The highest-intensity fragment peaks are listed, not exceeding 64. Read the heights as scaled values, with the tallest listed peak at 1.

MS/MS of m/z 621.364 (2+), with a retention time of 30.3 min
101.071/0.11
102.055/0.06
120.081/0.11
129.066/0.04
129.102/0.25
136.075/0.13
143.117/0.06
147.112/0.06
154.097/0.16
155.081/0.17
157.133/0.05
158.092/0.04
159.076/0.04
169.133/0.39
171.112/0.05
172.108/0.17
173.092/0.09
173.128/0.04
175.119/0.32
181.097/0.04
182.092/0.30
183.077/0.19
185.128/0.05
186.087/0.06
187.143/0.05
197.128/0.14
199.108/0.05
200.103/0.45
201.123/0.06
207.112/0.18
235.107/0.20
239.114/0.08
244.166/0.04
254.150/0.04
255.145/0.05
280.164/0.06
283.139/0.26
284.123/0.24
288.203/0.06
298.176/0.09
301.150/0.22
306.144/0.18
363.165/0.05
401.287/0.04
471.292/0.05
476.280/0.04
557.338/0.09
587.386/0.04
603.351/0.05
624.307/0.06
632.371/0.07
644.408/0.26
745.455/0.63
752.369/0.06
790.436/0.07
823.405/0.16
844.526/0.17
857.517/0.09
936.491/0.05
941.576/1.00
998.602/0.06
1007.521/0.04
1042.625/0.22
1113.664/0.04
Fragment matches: a1 = 101.071; AT-H2O internal = 155.081; y1-NH3 = 158.092; TG internal = 159.076; PV-CO internal = 169.133; TP-CO internal = 171.112; a2 = 172.108; AT internal = 173.092; VT-CO internal = 173.128; y1 = 175.119; TP-H2O internal = 181.097; b2-H2O = 182.092; b2-NH3 = 183.077; PV internal = 197.128; TP internal = 199.108; b2 = 200.103; VT internal = 201.123; TPV-H2O internal = 280.164; b3-H2O = 283.139; b3-NH3 = 284.123; y2 = 288.203; TPV internal = 298.176; b3 = 301.150; y3 = 401.287; y9++ = 471.292; y11++ = 557.338; y5 = 587.386; y6 = 644.408; y7 = 745.455; y8 = 844.526; y9 = 941.576; y10 = 1042.625; y11 = 1113.664
ID: QATPVTGSVILR (99%)
Modifications: none | Share of listed intensity explained: 70% | Bonds covered: 10 of 11 | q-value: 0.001 | Protein: Uncharacterized protein (PCOR1329_LOCUS80540, A0ABN9Y1K1) | Protein positions: 177-188 | Residues the ladder does not order: S8-V9

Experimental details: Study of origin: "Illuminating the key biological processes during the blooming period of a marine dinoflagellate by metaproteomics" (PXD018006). In terms of species, the sample is from Prorocentrum donghaiense. Sample details: material: cells (field phytoplankton); setting: coastal sea, dinoflagellate bloom area; extract: tryptic peptides, high-pH reversed-phase fraction. The digest was prepared with trypsin. The instrument in this experiment was Q Exactive HF; ions were fragmented by HCD.